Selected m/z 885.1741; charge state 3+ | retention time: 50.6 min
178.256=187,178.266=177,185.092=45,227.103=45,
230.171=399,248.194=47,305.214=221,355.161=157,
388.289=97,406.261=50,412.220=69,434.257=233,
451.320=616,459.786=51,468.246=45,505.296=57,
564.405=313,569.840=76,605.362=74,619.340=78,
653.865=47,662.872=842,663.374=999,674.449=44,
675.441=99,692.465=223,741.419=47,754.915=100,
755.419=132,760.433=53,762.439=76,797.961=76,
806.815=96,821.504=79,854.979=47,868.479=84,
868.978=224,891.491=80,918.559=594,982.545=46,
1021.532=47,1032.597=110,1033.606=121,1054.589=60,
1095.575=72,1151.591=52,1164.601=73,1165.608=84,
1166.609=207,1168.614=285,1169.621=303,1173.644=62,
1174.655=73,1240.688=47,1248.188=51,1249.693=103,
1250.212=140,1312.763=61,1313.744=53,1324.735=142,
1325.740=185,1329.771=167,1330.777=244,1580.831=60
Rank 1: (+304.21)-EANSK(+304.21)ADPSLNPEQLK(+304.21)
Reliability: 0.99
Modifications: a TMTpro tag on the N-terminus, a TMTpro tag on K5 and a TMTpro tag on K16
Elemental formula: C97[13C]21H196N24[15N]6O37
Share of listed intensity explained: 65%
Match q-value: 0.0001
From protein: Protein kinase C and casein kinase substrate in neurons protein 2 (Pacsin2, Q9WVE8)
Location: 173-188
Organism: Mus musculus
Neutral mass: 2652.500 Da
Order not fixed by the main ion series: S4-K5, P8-S9
Fragment matches:
int(PS): 185.09
int(PE): 227.10
tag ion: 305.21
int(PEQ): 355.16
a1: 406.26
int(PSLN): 412.22
b1: 434.26
y1: 451.32
y5^2: 459.79
int(PEQL): 468.25
b2: 505.30
y2: 564.41
b5^2: 569.84
b6^2: 605.36
b3: 619.34
b7-H2O^2: 653.87
b7^2: 662.87
b7^2 isotope: 663.37
y3-H2O: 674.45
y3-NH3: 675.44
y3: 692.47
b9^2: 754.92
b9^2 isotope: 755.42
y4: 821.50
b11^2: 868.48
y5: 918.56
y6: 1032.60
y6 isotope: 1033.61
b7: 1324.74
b7 isotope: 1325.74
y9: 1329.77
y9 isotope: 1330.78

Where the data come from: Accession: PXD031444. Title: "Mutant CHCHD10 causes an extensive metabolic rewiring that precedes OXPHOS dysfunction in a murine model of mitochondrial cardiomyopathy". Organism: Mus musculus. Experimental condition: material: heart. The digesting enzyme was trypsin. Instrument: Orbitrap Fusion Lumos, HCD.